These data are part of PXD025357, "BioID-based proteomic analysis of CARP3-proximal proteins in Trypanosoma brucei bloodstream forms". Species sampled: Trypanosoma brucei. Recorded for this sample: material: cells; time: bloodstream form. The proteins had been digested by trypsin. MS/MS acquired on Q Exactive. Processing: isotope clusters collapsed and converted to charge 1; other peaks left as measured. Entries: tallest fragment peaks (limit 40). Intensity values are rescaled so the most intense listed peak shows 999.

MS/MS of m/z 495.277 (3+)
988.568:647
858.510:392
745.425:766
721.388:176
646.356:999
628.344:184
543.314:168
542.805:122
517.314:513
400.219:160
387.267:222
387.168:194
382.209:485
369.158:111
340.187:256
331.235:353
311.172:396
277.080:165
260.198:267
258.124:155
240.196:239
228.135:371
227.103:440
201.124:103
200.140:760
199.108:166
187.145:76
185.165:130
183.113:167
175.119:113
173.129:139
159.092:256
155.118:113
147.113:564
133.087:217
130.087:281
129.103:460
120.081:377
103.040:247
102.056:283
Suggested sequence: NLTAPELVEWALK
Match confidence: 99%
Mods: none; Theoretical neutral mass: 1482.8082 Da; Explained intensity: 74%; Bonds covered: 9 of 12; Protein: Phosphoenolpyruvate carboxykinase (ATP), glycosomal (P13735); Order taken from the database: N1-L2, T3-A4, P5-E6
Labelled peaks: 102.056 (immonium E), 129.103 (y(1)-H2O), 130.087 (y(1)-NH3), 147.113 (y(1)), 159.092 (immonium W), 199.108 (int. PE-CO), 200.140 (a(2)), 227.103 (int. PE), 228.135 (b(2)), 258.124 (int. WA), 260.198 (y(2)), 311.172 (b(3)-H2O), 331.235 (y(3)), 340.187 (int. PEL), 369.158 (int. EWA-H2O), 382.209 (b(4)-H2O), 387.168 (int. EWA), 400.219 (b(4)), 517.314 (y(4)), 542.805 (y(9)^2), 628.344 (y(5)-H2O), 646.356 (y(5)), 721.388 (b(7)-H2O), 745.425 (y(6)), 858.510 (y(7))